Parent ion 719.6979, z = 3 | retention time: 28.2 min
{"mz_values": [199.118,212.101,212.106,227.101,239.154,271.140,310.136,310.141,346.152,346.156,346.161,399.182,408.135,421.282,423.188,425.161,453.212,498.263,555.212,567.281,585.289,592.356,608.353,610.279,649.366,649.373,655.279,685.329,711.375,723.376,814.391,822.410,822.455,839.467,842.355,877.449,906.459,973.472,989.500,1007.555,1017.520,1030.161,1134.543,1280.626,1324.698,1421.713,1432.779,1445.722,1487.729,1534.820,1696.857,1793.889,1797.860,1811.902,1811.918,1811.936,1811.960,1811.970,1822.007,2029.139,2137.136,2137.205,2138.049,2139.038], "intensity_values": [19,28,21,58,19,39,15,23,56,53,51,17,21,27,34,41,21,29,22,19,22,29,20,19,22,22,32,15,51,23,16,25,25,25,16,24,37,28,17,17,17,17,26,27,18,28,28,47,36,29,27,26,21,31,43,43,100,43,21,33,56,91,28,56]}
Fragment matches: y3+ +PET at 346.161; b7+ at 723.376; b10+ +VKG at 1007.555; b14+ at 1421.713; b14++ at 711.375; b15+ +L at 1534.820; b17+ +YN at 1811.918; b17++ at 906.459; b17-H2O+ at 1793.889
Best match: LPNPSVDVKGIGDELYNPET
Assignment confidence: 0.90
Precursor error: +3.8 ppm
Cleavages seen: 5 of 19
Protein: Polyamine-transporting ATPase 13A3 (ATP13A3, Q9H7F0)
Location: 334-353
Taxon: Homo sapiens
Neutral mass: 2156.072 Da

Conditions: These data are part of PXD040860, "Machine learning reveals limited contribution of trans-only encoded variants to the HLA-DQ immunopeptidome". The sample was prepared from Homo sapiens. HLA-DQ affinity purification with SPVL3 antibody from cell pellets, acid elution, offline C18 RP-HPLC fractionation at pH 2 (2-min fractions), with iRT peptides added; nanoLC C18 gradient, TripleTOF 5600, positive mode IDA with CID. Sample details: run type: fraction series; material: HLA-homozygous B lymphoblastoid cells; medium: RPMI with 15% fetal bovine serum and sodium pyruvate; extract: HLA-DQ-bound peptides (SPVL3 antibody affinity eluate); fraction: RP-HPLC fraction 22. Take into account that no protease digestion was applied to these peptides. For these measurements the instrument was TripleTOF 5600.